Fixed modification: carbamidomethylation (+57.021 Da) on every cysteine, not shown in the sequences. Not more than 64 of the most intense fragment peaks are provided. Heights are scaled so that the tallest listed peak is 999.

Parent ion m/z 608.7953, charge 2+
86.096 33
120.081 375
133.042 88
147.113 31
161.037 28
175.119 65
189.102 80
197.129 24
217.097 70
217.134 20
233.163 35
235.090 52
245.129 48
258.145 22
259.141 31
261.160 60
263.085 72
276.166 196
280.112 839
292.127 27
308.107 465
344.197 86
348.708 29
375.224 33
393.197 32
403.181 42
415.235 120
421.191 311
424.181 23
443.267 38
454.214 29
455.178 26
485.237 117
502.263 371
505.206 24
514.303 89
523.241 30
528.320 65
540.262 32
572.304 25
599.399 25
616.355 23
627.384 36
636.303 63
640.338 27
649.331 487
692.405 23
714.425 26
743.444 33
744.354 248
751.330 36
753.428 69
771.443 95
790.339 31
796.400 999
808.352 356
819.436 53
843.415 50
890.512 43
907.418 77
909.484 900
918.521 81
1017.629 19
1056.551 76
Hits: {"CFLFFPETR": "near certain, 99%"}
Modifications: only the fixed ones
Calculated monoisotopic mass: 1215.5747 Da
Mass error: +1.1 ppm
Explained intensity: 69%
Protein's organism: Toxoplasma gondii
Observed mass: 1215.576 Da
Residues the ladder does not order: P6-E7
What each peak is:
ion	m/z
y1	175.12
y2	276.17
y4	502.26
y5	649.33
y6	796.40
y7	909.48
y8	1056.55
b2	308.11
b3	421.19
y2-NH3	259.14
y4-NH3	485.24
b3-H2O	403.18
a1	133.04
a2	280.11
a3	393.20
internal FP-CO	217.13
internal FL-CO	233.16
internal FP	245.13
internal FL	261.16
imm. L/I	86.10
imm. F	120.08
Likely co-fragmented peptide: VPFVAISGFVGDNM(+15.99)VEK/3 at m/z 608.98, with y1 147.11, b2 197.13, b3 344.20, y3 375.22, b4 443.27, b5 514.30, b6 627.38, y5 636.30, y6 751.33, b8 771.44, y7 808.35, y8 907.42

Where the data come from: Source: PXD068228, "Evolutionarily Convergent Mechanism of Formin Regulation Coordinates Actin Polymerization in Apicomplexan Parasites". The sample derives from Toxoplasma gondii ME49. Sample conditions: strain: ME49; extract: in-gel tryptic digest. The digestion used trypsin. Source instrument: Orbitrap Eclipse.